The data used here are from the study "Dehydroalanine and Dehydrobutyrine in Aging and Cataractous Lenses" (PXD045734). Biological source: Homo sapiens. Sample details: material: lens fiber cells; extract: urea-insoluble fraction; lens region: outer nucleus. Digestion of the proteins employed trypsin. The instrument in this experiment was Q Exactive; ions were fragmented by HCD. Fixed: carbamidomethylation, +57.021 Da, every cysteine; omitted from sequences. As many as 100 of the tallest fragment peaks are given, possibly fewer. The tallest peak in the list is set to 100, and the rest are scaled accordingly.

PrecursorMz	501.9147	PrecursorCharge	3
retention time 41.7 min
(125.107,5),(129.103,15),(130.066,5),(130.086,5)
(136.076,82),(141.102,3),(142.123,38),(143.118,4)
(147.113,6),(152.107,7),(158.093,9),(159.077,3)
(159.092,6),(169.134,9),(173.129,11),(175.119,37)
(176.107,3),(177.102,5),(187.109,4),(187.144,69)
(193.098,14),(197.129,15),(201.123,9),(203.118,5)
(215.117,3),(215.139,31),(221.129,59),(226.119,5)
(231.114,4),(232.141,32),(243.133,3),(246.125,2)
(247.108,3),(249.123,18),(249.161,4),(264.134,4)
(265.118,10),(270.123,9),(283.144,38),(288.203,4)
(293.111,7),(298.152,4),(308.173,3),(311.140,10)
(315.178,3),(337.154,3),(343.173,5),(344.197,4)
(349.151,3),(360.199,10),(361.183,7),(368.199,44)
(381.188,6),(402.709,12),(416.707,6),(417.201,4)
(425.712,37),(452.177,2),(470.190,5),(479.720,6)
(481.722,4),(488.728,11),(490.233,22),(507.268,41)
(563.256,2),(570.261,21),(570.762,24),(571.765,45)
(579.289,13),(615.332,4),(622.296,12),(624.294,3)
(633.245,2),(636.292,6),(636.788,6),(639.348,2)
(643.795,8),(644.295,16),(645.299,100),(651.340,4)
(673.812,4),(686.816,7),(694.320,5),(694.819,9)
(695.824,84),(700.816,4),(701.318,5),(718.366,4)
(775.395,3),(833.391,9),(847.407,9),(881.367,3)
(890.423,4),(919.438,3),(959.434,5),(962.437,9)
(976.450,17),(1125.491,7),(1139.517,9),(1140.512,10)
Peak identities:
- y1, 175.119
- y2, 232.141
- y3, 361.183
- y5, 579.289
- y6²⁺, 368.199
- y7²⁺, 425.712
- y8²⁺, 490.233
- y9²⁺, 571.765
- y10²⁺, 645.299
- y11²⁺, 695.824
- b2, 215.139
- y1-NH3, 158.093
- y2-NH3, 215.117
- y3-H2O, 343.173
- y6-NH3, 718.366
- y7-NH3, 833.391
- y7-H2O²⁺, 416.707
- y7-NH3²⁺, 417.201
- y8-NH3, 962.437
- y8-NH3²⁺, 481.722
- y9-NH3, 1125.491
- y9-NH3²⁺, 563.256
- y11-H2O²⁺, 686.816
- b2-H2O, 197.129
- b3-H2O, 344.197
- a2, 187.144
- int TF-CO, 221.129
- int TF-H2O, 231.114
- int TF, 249.123
- int YE-CO, 265.118
- int FY-CO, 283.144
- int YE, 293.111
- int FY, 311.140
- imm. Y, 136.076
Suggested sequence: ITFYEDRAFQ(deam)GR
Confidence: likely, 75%
Runners-up: anything else - long shot, 25%
Neutral mass: 1502.722 Da